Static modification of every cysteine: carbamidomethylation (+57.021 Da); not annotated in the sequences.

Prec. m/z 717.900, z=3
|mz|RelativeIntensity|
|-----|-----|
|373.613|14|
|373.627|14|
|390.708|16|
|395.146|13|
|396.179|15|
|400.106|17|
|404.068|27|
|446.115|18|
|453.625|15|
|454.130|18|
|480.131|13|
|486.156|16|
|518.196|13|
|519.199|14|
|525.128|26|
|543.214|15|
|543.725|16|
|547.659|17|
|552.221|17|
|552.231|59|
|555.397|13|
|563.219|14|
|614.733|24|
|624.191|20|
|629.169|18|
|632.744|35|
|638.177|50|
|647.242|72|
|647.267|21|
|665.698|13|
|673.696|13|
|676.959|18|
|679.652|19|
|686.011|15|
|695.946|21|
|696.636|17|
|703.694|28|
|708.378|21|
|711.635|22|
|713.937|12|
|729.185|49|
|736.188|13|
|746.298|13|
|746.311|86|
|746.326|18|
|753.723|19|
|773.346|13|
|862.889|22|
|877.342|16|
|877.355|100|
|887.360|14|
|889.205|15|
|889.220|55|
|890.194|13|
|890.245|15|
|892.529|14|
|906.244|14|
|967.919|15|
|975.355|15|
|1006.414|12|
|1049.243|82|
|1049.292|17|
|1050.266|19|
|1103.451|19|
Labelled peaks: y3 (518.196), y4 (647.242), y5 (746.311), y6 (877.355), y7 (1006.414), y8 (1103.451), y8^2 (552.231), b4 (486.156), b5 (729.185), b6 (889.220), b7 (1049.243), b7^2 (525.128), b9^2 (638.177), b10^2 (703.694), y8-H2O^2 (543.214), y8-NH3^2 (543.725), b9-H2O^2 (629.169), int(CY[Phospho]) (404.068)
Call: GHMCY[Phospho]CCPEMVEY[Phospho]QK
Est. probability: 99%
Other candidates: nothing close
Modifications: phosphorylation on Y5 and phosphorylation on Y13; Molecular formula: C82H124N22O32P2S5; Calculated mass: 2150.6831 Da; Cleavages seen: 9 of 14; Protein's organism: Homo sapiens; Stretches of unproven order: G1-C4, Y13-K15

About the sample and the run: Sample: Homo sapiens. The sample: strain: HEK293T; material: cell lysate; extract: TiO2 phosphopeptide enrichment. The proteins underwent trypsin digestion.